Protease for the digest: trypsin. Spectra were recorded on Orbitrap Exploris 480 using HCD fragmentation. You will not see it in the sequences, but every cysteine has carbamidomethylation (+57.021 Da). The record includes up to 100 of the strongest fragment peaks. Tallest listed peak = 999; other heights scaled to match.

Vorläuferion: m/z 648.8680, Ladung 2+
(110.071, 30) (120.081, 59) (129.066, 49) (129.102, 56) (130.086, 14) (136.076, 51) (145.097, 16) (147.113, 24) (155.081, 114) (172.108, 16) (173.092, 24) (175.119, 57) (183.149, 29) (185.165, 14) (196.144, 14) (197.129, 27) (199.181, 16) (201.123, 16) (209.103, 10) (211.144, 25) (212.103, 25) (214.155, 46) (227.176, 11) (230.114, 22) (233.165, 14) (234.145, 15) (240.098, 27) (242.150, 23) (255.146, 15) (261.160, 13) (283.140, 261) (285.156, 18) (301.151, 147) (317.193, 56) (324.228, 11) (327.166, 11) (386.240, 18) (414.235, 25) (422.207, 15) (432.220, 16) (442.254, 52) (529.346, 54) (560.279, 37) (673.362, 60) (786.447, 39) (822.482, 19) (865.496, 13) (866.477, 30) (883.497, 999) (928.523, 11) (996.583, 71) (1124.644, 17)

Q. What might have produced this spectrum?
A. ATQIPLLQDAAR [firm, 99%]

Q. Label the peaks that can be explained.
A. 145.097 = a2, 155.081 = b2-H2O, 173.092 = b2, 175.119 = y1, 183.149 = int. IP-CO, 199.181 = int. LL-CO, 211.144 = int. IP, 212.103 = int. TQ-H2O, 214.155 = int. QI-CO, 227.176 = int. LL, 230.114 = int. TQ, 242.150 = int. QI, 283.140 = b3-H2O, 301.151 = b3, 317.193 = y3, 324.228 = int. IPL, 386.240 = a4, 414.235 = b4, 432.220 = y4, 442.254 = y8(2+), 560.279 = y5, 673.362 = y6, 786.447 = y7, 865.496 = y8-H2O, 866.477 = y8-NH3, 883.497 = y8, 996.583 = y9, 1124.644 = y10

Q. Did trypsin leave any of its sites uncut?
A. No.

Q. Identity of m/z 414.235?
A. The peak at m/z 414.235 is the ion b4, which here means the first 4 residues (ATQI), charge 1+.

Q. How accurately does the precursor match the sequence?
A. Since the calculated m/z is 648.8672, the error works out to +1.3 ppm.

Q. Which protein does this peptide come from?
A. Reductive dehalogenase (GQ588_12210, A0A857DLM6), residues 501 to 512 (not unique: other genes encoding it, 1).